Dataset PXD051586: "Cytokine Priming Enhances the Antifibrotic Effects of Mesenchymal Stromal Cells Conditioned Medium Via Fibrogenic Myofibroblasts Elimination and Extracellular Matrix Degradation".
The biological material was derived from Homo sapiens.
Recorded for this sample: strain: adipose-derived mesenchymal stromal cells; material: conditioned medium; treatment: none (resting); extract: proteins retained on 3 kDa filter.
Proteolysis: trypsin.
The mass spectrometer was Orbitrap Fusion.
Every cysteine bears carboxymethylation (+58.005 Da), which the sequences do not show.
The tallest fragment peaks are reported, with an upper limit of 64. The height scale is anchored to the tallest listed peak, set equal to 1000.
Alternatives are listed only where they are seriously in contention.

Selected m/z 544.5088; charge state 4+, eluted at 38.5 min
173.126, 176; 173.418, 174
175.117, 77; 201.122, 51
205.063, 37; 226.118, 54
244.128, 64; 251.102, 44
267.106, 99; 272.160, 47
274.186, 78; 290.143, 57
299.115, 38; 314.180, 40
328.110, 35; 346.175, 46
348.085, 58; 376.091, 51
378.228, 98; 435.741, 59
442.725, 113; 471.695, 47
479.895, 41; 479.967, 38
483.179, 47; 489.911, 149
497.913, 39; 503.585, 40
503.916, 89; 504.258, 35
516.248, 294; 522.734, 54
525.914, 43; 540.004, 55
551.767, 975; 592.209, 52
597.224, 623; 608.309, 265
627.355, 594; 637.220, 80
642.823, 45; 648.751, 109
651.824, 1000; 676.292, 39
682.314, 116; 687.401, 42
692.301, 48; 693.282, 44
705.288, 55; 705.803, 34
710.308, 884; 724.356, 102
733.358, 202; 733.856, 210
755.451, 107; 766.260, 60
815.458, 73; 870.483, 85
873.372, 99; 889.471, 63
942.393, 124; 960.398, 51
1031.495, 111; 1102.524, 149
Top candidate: HESENLYSIACDKPQQVR, 99%
Elemental formula: C91H143N27O33S | Error: -0.1 ppm | Backbone bonds with an ion: 13 of 17 | Precursor neutral mass: 2174.006 Da | Order not shown by the fragments: H1-E2, S3-E4, P14-Q16
Fragment annotation:
175.117: y1
274.186: y2
627.355: y5
314.180: y5++
755.451: y6
378.228: y6++
870.483: y7
435.741: y7++
1031.495: y8
516.248: y8++
1102.524: y9
551.767: y9++
608.309: y10++
651.824: y11++
733.358: y12++
267.106: b2
483.179: b4
597.224: b5
299.115: b5++
710.308: b6
873.372: b7
960.398: b8
642.823: y11-H2O++
724.356: y12-H2O++
692.301: b6-H2O
693.282: b6-NH3
942.393: b8-H2O
471.695: b8-H2O++
682.314: a6
540.004: precursor-H2O++++
173.126: internal-SI-CO
201.122: internal-SI
226.118: internal-PQ
244.128: internal-DK
251.102: internal-YS
272.160: internal-SIA
348.085: internal-ACD
733.856: y12++ isotope